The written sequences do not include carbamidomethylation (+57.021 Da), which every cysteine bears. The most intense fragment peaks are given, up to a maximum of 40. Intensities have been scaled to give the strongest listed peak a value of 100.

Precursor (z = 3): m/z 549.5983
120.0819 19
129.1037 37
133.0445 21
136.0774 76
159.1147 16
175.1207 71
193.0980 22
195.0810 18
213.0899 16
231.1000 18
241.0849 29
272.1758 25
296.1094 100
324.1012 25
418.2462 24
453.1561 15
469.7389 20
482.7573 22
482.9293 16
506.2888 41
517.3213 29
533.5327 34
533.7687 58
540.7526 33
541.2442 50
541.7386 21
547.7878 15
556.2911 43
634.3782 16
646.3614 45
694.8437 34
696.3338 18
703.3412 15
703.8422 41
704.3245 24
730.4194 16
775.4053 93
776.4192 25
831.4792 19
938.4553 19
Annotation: {"120.0819": "imm. F", "136.0774": "imm. Y", "175.1207": "y1+", "231.1000": "a2+", "241.0849": "b2-H2O+", "272.1758": "y2+", "482.7573": "y8++", "506.2888": "y4+", "556.2911": "y9++", "634.3782": "y5+", "694.8437": "y12++"}
First choice: EEGGYFNTDKPHPR
ID confidence: firm
Share of listed intensity explained: 31% | Bonds covered: 7 of 13 | Protein: Fatty acid CoA ligase Acsl3 (ACSL3, O95573) | Organism: Homo sapiens | Peptide ends: one end was not made by the enzyme | Order not shown by the fragments: G3-Y5, N7-D9, P11-H12

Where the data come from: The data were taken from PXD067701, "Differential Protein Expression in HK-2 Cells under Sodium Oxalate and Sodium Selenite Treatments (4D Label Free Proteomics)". Sample source (organism): Homo sapiens. The protease used was trypsin. The peptide ions were fragmented by HCD; the mass spectrometer was Q Exactive.